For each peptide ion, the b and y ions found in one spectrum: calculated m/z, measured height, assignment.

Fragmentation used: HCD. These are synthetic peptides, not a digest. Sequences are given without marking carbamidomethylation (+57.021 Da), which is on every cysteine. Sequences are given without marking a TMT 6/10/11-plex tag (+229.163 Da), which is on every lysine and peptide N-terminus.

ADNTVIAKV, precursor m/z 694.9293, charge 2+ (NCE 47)
<pre>
301.207, 42.0 [b1]
416.234, 100.0 [b2]
475.344, 23.0 [y2]
530.277, 42.0 [b3]
546.381, 28.0 [y3]
631.325, 69.0 [b4]
659.465, 17.0 [y4]
730.393, 44.0 [b5]
758.534, 4.0 [y5]
843.477, 16.0 [b6]
859.581, 2.0 [y6]
914.514, 6.0 [b7]
973.624, 2.0 [y7]
</pre>

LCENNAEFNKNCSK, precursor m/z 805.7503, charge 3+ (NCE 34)
<pre>
343.254, 92.3 [b1]
376.276, 53.9 [y1]
463.308, 38.5 [y2]
503.285, 30.8 [b2]
547.823, 38.5 [y5++]
604.845, 30.8 [y6++]
623.338, 38.5 [y3]
632.328, 38.5 [b3]
678.379, 100.0 [y7++]
737.381, 61.5 [y4]
742.900, 15.4 [y8++]
746.370, 30.8 [b4]
778.419, 30.8 [y9++]
835.440, 15.4 [y10++]
839.935, 38.5 [b10++]
860.413, 38.5 [b5]
892.462, 38.5 [y11++]
896.956, 30.8 [b11++]
931.451, 23.1 [b6]
956.983, 23.1 [y12++]
976.972, 7.7 [b12++]
1020.488, 7.7 [b13++]
1036.998, 46.1 [y13++]
1060.493, 46.1 [b7]
1207.562, 7.7 [b8]
</pre>

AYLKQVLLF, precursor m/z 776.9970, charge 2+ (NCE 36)
<pre>
166.086, 2.0 [y1]
279.170, 4.0 [y2]
301.207, 16.0 [b1]
464.271, 18.0 [b2]
467.810, 18.0 [b4++]
531.839, 70.0 [b5++]
577.355, 12.0 [b3]
581.373, 92.0 [b6++]
637.915, 100.0 [b7++]
694.458, 37.0 [b8++]
934.613, 8.0 [b4]
976.639, 11.0 [y6]
1062.671, 7.0 [b5]
1089.723, 7.0 [y7]
1161.740, 4.0 [b6]
1252.787, 7.0 [y8]
</pre>

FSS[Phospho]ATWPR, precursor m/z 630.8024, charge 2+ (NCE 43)
<pre>
175.119, 100.0 [y1]
272.172, 77.0 [y2]
377.239, 49.0 [b1]
458.251, 18.0 [y3]
464.271, 22.0 [b2]
559.299, 12.0 [y4]
</pre>

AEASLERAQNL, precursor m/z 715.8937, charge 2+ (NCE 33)
<pre>
246.145, 25.0 [y2]
301.207, 70.0 [b1]
374.203, 10.0 [y3]
430.250, 100.0 [b2]
493.777, 60.0 [b7++]
501.287, 35.0 [b3]
529.296, 20.0 [b8++]
588.319, 40.0 [b4]
593.325, 45.0 [b9++]
601.342, 45.0 [y5]
650.346, 85.0 [b10++]
701.403, 65.0 [b5]
730.384, 10.0 [y6]
830.446, 45.0 [b6]
930.500, 20.0 [y8]
1001.537, 40.0 [y9]
1130.580, 30.0 [y10]
</pre>